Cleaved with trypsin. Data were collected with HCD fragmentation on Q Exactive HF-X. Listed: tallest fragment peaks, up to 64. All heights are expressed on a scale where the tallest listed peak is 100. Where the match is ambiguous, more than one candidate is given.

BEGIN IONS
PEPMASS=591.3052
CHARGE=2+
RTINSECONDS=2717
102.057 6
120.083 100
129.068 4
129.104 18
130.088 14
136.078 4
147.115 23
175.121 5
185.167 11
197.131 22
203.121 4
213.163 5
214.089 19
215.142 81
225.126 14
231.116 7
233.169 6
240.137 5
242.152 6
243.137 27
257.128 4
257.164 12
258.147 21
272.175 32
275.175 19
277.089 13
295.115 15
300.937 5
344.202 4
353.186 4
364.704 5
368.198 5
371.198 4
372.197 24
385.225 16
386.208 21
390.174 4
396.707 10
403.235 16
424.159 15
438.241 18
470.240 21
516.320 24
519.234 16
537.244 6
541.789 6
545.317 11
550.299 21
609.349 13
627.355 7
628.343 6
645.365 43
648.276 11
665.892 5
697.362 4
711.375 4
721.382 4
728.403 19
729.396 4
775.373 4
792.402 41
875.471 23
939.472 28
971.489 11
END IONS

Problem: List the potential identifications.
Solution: ELFM[Oxidation]ELQQK
Assignment confidence: 99%

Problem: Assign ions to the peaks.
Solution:
| m/z | ion |
|---|---|
| 102.057 | a(1) |
| 120.083 | immonium F |
| 129.104 | y(1)-H2O |
| 130.088 | y(1)-NH3 |
| 147.115 | y(1) |
| 215.142 | a(2) |
| 225.126 | b(2)-H2O |
| 242.152 | LQ internal |
| 243.137 | b(2) |
| 257.128 | QQ internal |
| 257.164 | y(2)-H2O |
| 258.147 | y(2)-NH3 |
| 275.175 | y(2) |
| 277.089 | M[Oxidation]E internal |
| 295.115 | FM[Oxidation] internal |
| 353.186 | ELQ-H2O internal |
| 364.704 | y(6)-CH4SO²⁺ |
| 371.198 | ELQ internal |
| 372.197 | b(3)-H2O |
| 385.225 | y(3)-H2O |
| 386.208 | y(3)-NH3 |
| 390.174 | M[Oxidation]EL internal |
| 396.707 | y(6)²⁺ |
| 403.235 | y(3) |
| 424.159 | FM[Oxidation]E internal |
| 438.241 | y(7)-CH4SO²⁺ |
| 470.240 | y(7)²⁺ |
| 516.320 | y(4) |
| 519.234 | b(4)-H2O |
| 537.244 | b(4) |
| 627.355 | y(5)-H2O |
| 628.343 | y(5)-NH3 |
| 645.365 | y(5) |
| 648.276 | b(5)-H2O |
| 728.403 | y(6)-CH4SO |
| 775.373 | y(6)-NH3 |
| 792.402 | y(6) |
| 875.471 | y(7)-CH4SO |
| 939.472 | y(7) |
| 971.489 | b(8)-CH4SO |

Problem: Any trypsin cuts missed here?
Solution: No, none.

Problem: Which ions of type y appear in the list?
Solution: y1, y2, y3, y4, y5, y6 and y7.